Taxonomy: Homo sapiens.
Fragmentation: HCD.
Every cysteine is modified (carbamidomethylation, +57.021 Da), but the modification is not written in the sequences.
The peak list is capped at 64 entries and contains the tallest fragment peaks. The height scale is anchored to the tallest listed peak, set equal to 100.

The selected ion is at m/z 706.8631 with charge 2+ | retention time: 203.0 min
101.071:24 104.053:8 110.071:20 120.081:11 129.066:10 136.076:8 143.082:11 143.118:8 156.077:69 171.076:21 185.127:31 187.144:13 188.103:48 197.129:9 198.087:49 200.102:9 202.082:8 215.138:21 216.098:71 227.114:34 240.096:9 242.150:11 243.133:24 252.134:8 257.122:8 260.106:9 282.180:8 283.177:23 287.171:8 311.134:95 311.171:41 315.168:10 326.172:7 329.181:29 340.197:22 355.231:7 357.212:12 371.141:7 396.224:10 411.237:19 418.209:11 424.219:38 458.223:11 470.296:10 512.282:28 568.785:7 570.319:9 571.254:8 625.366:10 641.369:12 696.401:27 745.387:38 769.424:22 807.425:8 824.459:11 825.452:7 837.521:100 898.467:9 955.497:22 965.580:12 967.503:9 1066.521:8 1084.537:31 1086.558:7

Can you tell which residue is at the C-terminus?
H, histidine.

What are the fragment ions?
101.07: Q immonium, 104.05: M immonium, 110.07: H immonium, 156.08: y1, 185.13: internal AI, 187.14: internal TI-CO, 188.10: a2, 197.13: internal TI-H2O, 198.09: b2-H2O, 200.10: internal QA, 215.14: internal TI, 216.10: b2, 227.11: y2, 243.13: internal IE, 260.11: internal MQ, 311.17: b3-H2O, 329.18: b3, 340.20: y3, 357.21: internal AITA, 411.24: y4, 458.22: b4, 512.28: y5, 571.25: b5-H2O, 625.37: y6, 696.40: y7, 807.43: y8-NH3, 824.46: y8, 955.50: y9, 1066.52: y10-H2O, 1084.54: y10

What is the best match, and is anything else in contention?
NTIEMQAITALAH
Certainty: 99%

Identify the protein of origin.
GTP-binding protein 4 (GTPBP4, Q9BZE4), residues 234 to 246.

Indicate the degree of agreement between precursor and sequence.
With a calculated m/z of 706.8638, the error comes to -0.9 ppm.

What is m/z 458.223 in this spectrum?
Peak m/z 458.223 -> b4: the first 4 residues (NTIE), charge 1+.